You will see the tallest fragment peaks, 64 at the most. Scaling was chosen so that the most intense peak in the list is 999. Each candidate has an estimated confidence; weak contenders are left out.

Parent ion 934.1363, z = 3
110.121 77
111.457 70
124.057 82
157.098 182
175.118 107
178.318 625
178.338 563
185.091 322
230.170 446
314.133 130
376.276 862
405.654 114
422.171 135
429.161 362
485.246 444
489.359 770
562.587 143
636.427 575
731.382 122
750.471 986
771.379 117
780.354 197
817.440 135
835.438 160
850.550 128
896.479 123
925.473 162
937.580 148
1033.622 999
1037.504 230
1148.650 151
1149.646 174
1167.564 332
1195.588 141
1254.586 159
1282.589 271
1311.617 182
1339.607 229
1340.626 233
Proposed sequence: AGEARPGPTAESASGPSEDPSVNFLK[TMT6plex]
Certainty: high
Next best: nothing close
Intensity explained: 61%
Cleavages seen: 9 of 25
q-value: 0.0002
Organism: Homo sapiens
Measured neutral mass: 2799.387 Da
Order taken from the database: A1-R5, P6-E11, S12-S14, G15-E18, P20-V22
Annotation:
110.121 77 unassigned
111.457 70 unassigned
124.057 82 unassigned
157.098 182 internal PS-CO
175.118 107 unassigned
178.318 625 unassigned
178.338 563 unassigned
185.091 322 internal PS
230.170 446 tag ion
314.133 130 internal PSE
376.276 862 y1
405.654 114 unassigned
422.171 135 unassigned
429.161 362 internal PSED
485.246 444 b5
489.359 770 y2
562.587 143 unassigned
636.427 575 y3
731.382 122 unassigned
750.471 986 y4
771.379 117 unassigned
780.354 197 unassigned
817.440 135 unassigned
835.438 160 unassigned
850.550 128 unassigned
896.479 123 unassigned
925.473 162 unassigned
937.580 148 unassigned
1033.622 999 y7
1037.504 230 b11
1148.650 151 y8
1149.646 174 y8 13C
1167.564 332 unassigned
1195.588 141 unassigned
1254.586 159 unassigned
1282.589 271 b14
1311.617 182 unassigned
1339.607 229 unassigned
1340.626 233 unassigned

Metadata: The sample was taken from Homo sapiens. Sample details: material: cultured cells. Cleavage enzyme: trypsin. Instrument: Orbitrap Fusion Lumos, HCD.